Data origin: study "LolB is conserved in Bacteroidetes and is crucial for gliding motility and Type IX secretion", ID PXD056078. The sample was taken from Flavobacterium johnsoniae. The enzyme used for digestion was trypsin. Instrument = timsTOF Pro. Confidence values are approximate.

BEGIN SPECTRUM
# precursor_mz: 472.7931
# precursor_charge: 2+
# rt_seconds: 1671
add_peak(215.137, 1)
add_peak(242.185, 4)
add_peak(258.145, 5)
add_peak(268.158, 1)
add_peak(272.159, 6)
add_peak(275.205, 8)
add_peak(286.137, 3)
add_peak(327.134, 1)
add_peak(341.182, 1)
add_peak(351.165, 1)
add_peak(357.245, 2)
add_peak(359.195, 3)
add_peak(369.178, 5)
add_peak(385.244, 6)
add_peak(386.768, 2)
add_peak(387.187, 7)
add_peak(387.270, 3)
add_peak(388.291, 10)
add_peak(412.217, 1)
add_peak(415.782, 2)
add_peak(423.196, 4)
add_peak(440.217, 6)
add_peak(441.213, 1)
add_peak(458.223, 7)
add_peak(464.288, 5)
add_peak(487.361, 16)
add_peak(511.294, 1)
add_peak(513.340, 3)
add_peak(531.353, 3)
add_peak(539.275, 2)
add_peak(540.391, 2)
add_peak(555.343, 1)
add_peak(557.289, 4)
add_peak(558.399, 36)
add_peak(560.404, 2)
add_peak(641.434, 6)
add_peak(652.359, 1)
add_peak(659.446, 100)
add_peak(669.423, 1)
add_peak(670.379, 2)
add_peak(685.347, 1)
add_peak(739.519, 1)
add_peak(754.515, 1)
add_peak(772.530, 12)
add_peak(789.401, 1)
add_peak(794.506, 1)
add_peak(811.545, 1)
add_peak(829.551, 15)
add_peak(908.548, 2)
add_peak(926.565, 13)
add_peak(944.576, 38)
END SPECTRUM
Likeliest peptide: N[Deamidated]GITAVLKK (99%)
Share of listed intensity explained: 84% | Cleavages seen: 7 of 8 | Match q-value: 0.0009
Marked peaks: 215.14 int(IT) | 242.19 int(LK) | 258.15 a3 | 272.16 int(GIT) | 275.21 y2 | 286.14 b3 | 359.20 a4 | 369.18 b4-H2O | 385.24 int(ITAV) | 386.77 y7^2+ | 387.19 b4 | 388.29 y3 | 440.22 b5-H2O | 458.22 b5 | 487.36 y4 | 539.28 b6-H2O | 557.29 b6 | 558.40 y5 | 641.43 y6-H2O | 652.36 b7-H2O | 659.45 y6 | 670.38 b7 | 754.52 y7-H2O | 772.53 y7 | 811.55 y8-H2O | 829.55 y8 | 944.58 precursor